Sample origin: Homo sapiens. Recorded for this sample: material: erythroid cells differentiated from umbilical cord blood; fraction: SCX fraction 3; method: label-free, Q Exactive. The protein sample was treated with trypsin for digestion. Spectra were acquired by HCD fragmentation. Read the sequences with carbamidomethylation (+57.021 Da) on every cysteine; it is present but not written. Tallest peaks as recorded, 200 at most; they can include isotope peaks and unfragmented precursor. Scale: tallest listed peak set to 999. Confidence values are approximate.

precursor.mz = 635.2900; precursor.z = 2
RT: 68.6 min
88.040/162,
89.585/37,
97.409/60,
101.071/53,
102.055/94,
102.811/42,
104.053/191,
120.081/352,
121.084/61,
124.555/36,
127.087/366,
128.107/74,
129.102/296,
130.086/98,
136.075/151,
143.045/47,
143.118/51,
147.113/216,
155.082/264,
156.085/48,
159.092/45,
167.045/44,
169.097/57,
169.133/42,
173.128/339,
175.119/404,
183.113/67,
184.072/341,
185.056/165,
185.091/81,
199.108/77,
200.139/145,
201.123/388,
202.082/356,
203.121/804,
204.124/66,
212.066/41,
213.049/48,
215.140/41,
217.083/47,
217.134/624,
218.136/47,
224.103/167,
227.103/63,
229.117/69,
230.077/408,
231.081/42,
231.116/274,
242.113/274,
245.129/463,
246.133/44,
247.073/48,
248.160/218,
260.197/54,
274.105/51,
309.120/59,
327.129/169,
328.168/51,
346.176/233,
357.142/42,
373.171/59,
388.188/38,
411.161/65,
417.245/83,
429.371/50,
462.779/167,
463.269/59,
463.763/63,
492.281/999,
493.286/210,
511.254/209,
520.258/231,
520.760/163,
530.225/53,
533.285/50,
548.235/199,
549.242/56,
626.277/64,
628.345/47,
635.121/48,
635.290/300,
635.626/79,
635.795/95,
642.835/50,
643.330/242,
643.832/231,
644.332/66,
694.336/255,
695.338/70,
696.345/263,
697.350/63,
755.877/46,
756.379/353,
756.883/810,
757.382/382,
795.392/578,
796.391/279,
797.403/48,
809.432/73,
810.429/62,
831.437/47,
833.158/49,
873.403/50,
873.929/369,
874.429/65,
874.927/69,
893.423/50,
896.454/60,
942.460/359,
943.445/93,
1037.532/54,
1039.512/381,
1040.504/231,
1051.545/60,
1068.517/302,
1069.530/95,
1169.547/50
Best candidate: NDPFTSDPFTK at M+1, very likely
Modified residues: none | Elemental formula: C57H81N13O20 | Intensity explained: 35% | Protein match: Epidermal growth factor receptor substrate 15-like 1 (EPS15L1, Q9UBC2) | Residues: 684-694 | Taxon: Homo sapiens | Neutral mass: 1268.565 Da (M+1 peak) | Residues the ladder does not order: N1-D2, S6-D7, P8-F9
Assigned peaks: 88.04 (imm D); 120.08 (imm F); 121.08 (imm F isotope); 129.10 (y1-H2O); 130.09 (y1-NH3); 147.11 (y1); 202.08 (a2); 212.07 (b2-H2O); 213.05 (b2-NH3); 230.08 (b2); 231.08 (b2 isotope); 248.16 (y2); 309.12 (b3-H2O); 327.13 (b3); 346.18 (internal-PFT); 492.28 (y4); 493.29 (y4 isotope); 511.25 (y9-H2O²⁺); 520.26 (y9²⁺); 520.76 (y9²⁺ isotope); 548.24 (internal-PFTSD); 549.24 (internal-PFTSD isotope); 626.28 (p-NH3²⁺); 694.34 (y6); 695.34 (y6 isotope); 795.39 (y7); 796.39 (y7 isotope); 942.46 (y8); 1039.51 (y9)